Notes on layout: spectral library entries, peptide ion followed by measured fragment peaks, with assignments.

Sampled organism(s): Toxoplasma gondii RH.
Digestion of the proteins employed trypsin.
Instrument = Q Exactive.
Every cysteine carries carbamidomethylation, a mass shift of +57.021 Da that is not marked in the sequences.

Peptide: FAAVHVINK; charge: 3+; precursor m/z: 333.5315
(70.065,0.194),
(72.081,0.264) (imm. V),
(74.060,0.011) (y1^2+),
(84.044,0.027),
(84.075,0.011),
(84.081,0.233) (imm. K-17),
(86.097,0.953) (imm. L/I),
(87.055,0.023) (imm. N),
(101.071,0.015),
(102.055,0.014),
(103.054,0.014),
(110.072,0.216) (imm. H),
(112.087,0.024),
(115.087,0.075) (AA-28 internal),
(116.070,0.013),
(120.081,1.000) (imm. F),
(129.102,0.195) (y1-18),
(130.086,0.055) (y1-17),
(136.076,0.026),
(142.123,0.011),
(143.082,0.041) (AA internal),
(143.118,0.054),
(147.113,0.081) (y1),
(158.093,0.011),
(166.062,0.010),
(173.129,0.010),
(175.120,0.155),
(187.144,0.015),
(191.118,0.059) (a2),
(199.181,0.162),
(209.140,0.063) (VH-28 internal),
(219.113,0.013) (b2),
(226.119,0.050),
(227.176,0.012),
(237.135,0.104) (VH internal),
(244.130,0.025) (y2-17),
(261.155,0.052) (y2),
(272.172,0.013),
(290.157,0.013),
(305.688,0.065) (y5^2+),
(308.171,0.035) (AVH internal),
(330.199,0.044),
(336.203,0.033) (VHV internal),
(350.220,0.012) (HVI internal),
(351.215,0.011),
(355.220,0.012) (y6^2+),
(374.242,0.050) (y3),
(379.209,0.036) (AAVH internal),
(386.743,0.150),
(407.238,0.010) (AVHV internal),
(443.285,0.058),
(450.287,0.011),
(473.309,0.033) (y4),
(478.276,0.037),
(512.315,0.011),
(541.322,0.014),
(558.352,0.012),
(610.365,0.037) (y5),
(642.367,0.032)
Match probability: 0.99

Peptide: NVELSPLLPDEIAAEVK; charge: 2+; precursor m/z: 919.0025
(129.102,0.235) (y1-18),
(130.086,0.102) (y1-17),
(136.076,0.227),
(141.102,0.122),
(147.113,0.152) (y1),
(159.092,0.097),
(169.097,0.129),
(173.129,0.163) (LS-28 internal),
(183.150,0.161) (PL-28 internal),
(186.124,0.834) (a2),
(197.093,0.093) (b2-17),
(197.128,0.173),
(201.123,0.160) (LS internal),
(210.026,0.120),
(211.145,0.196) (PL internal),
(214.119,1.000) (b2),
(215.140,0.118) (EL-28 internal),
(228.134,0.192),
(243.135,0.138) (EL internal),
(244.166,0.139),
(270.145,0.170),
(298.176,0.106) (LSP internal),
(312.155,0.186) (ELS-18 internal),
(324.229,0.133) (PLL internal),
(326.137,0.113) (b3-17),
(330.167,0.115) (ELS internal),
(331.198,0.111),
(342.130,0.146) (PDE internal),
(343.162,0.796) (b3),
(427.218,0.132) (ELSP internal),
(439.225,0.105) (b4-17),
(446.259,0.099) (y4),
(455.213,0.152) (LPDE internal),
(456.247,0.164) (b4),
(517.304,0.172) (y5),
(526.254,0.152) (b5-17),
(543.279,0.110) (b5),
(665.350,0.094) (PLLPDE internal),
(698.346,0.111),
(726.340,0.184),
(750.885,0.099),
(751.383,0.171),
(759.423,0.093) (y7),
(870.485,0.139),
(871.508,0.178),
(872.491,0.134),
(953.457,0.094),
(971.506,0.735) (y9),
(973.496,0.117),
(1005.487,0.105),
(1006.497,0.113),
(1010.487,0.099),
(1041.592,0.150),
(1084.593,0.169) (y10),
(1085.578,0.108),
(1124.528,0.161),
(1154.676,0.128),
(1155.680,0.140),
(1181.548,0.391),
(1252.593,0.391),
(1294.732,0.635) (y12),
(1351.647,0.135),
(1381.762,0.235) (y13),
(1438.697,0.167)
Match probability: 0.99

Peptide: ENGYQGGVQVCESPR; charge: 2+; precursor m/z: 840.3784
(136.076,0.545) (imm. Y),
(175.119,0.072) (y1),
(186.087,0.021) (QG internal),
(193.097,0.116) (GY-28 internal),
(199.071,0.046) (ES-18 internal),
(201.106,0.035),
(209.738,0.026),
(217.082,0.032) (ES internal),
(221.092,0.036) (GY internal),
(226.083,0.224) (b2-18),
(243.110,0.033) (QGG internal),
(244.094,0.069) (b2),
(255.145,0.044) (y2-17),
(265.094,0.036),
(272.172,0.153) (y2),
(283.104,0.174) (b3-18),
(290.112,0.037),
(292.129,0.064) (YQ internal),
(297.156,0.034),
(301.115,0.158) (b3),
(325.151,0.051),
(335.136,0.074) (NGY internal),
(342.178,0.060) (y3-17),
(359.204,0.229) (y3),
(400.162,0.185),
(401.146,0.284),
(418.173,0.152),
(419.158,0.095),
(422.168,0.032),
(436.182,0.061),
(445.178,0.059),
(446.168,0.117) (b4-18),
(447.165,0.035),
(463.194,0.048) (NGYQ internal),
(488.249,0.076) (y4),
(574.226,0.040) (b5-18),
(575.211,0.021) (b5-17),
(599.784,0.053) (y11-18^2+),
(611.242,0.040),
(631.249,0.070) (b6-18),
(648.278,0.422) (y5),
(688.266,0.032) (b7-18),
(735.360,0.043),
(747.349,0.255) (y6),
(789.376,0.207),
(822.386,0.034),
(857.390,0.053) (y7-18),
(858.378,0.070) (y7-17),
(860.410,0.050),
(875.405,0.416) (y7),
(879.417,0.078),
(931.457,0.065),
(974.481,0.120) (y8),
(975.469,0.052),
(1031.495,0.279) (y9),
(1046.470,0.050),
(1071.487,0.039) (y10-17),
(1088.517,1.000) (y10),
(1147.526,0.067),
(1198.553,0.037) (y11-18),
(1199.553,0.191) (y11-17),
(1216.578,0.366) (y11),
(1380.631,0.041),
(1436.641,0.052)
Match probability: 0.99

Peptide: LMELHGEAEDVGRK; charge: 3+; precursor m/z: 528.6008
(110.071,0.595) (imm. H),
(124.112,0.084),
(129.103,0.111) (y1-18),
(136.076,0.044),
(169.134,1.000),
(175.120,0.038),
(195.088,0.057) (HG internal),
(197.129,0.042),
(212.104,0.047),
(217.138,0.435) (a2),
(232.142,0.048),
(245.132,0.114) (b2),
(251.151,0.101) (LH internal),
(261.091,0.137) (ME internal),
(324.133,0.038) (HGE internal),
(331.211,0.152),
(360.234,0.172) (y3),
(362.181,0.047) (ELH-18 internal),
(380.193,0.141) (ELH internal),
(437.215,0.041) (ELHG internal),
(459.305,0.334) (y4),
(483.242,0.048),
(485.225,0.086),
(540.262,0.049) (y10-18^2+),
(549.272,0.291) (y10^2+),
(574.330,0.164) (y5),
(588.286,0.045),
(605.812,0.050) (y11^2+),
(639.236,0.054),
(670.334,0.053) (y12^2+),
(703.374,0.051) (y6),
(736.362,0.053),
(753.379,0.041),
(774.407,0.112) (y7),
(832.384,0.120),
(960.472,0.392) (y9),
(1097.535,0.044) (y10)
Match probability: 0.99